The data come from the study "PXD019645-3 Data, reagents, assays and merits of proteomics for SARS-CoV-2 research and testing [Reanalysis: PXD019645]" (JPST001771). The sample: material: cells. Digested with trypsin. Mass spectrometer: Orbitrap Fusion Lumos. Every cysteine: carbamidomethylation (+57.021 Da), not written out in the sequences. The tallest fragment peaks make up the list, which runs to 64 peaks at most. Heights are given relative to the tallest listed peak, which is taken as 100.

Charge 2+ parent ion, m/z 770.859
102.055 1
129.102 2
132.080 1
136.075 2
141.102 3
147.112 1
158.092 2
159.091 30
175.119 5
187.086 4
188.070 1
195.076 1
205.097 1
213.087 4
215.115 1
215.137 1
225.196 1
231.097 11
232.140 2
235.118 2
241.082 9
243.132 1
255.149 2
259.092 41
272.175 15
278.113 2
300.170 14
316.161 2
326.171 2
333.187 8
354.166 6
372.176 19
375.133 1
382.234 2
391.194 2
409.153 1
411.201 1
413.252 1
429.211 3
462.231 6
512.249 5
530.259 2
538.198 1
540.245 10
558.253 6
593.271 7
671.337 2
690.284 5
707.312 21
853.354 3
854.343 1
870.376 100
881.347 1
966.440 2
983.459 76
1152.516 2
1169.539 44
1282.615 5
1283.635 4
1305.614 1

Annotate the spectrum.
- a1, 102.055
- imm. Y, 136.075
- y1-NH3, 158.092
- imm. W, 159.091
- y1, 175.119
- y2-NH3, 215.115
- int(EL-CO), 215.137
- a2, 231.097
- y2, 232.140
- b2-H2O, 241.082
- int(EL), 243.132
- b2, 259.092
- int(LW-CO), 272.175
- int(YN), 278.113
- int(LW), 300.170
- y3-NH3, 316.161
- y3, 333.187
- b3, 372.176
- int(NME), 375.133
- int(IYN), 391.194
- int(YNM), 409.153
- int(ELW-H2O), 411.201
- int(LWI), 413.252
- int(ELW), 429.211
- y4, 462.231
- a4, 530.259
- int(YNME), 538.198
- b4-H2O, 540.245
- b4, 558.253
- y5, 593.271
- b5, 671.337
- y6-NH3, 690.284
- y6, 707.312
- y7-NH3, 853.354
- y7, 870.376
- y8-NH3, 966.440
- y8, 983.459
- y9-NH3, 1152.516
- y9, 1169.539
- y10, 1282.615

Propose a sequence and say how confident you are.
EELWIYNMETGR
Confidence in the match: near certain

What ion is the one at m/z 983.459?
Identity of m/z 983.459: y8 - the last 8 residues (IYNMETGR), charge 1+.

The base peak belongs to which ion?
m/z 870.376: y7, the last 7 residues (YNMETGR), charge 1+.

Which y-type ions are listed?
y1, y2, y3, y4, y5, y6, y7, y8, y9 and y10.

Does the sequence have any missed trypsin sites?
It has none.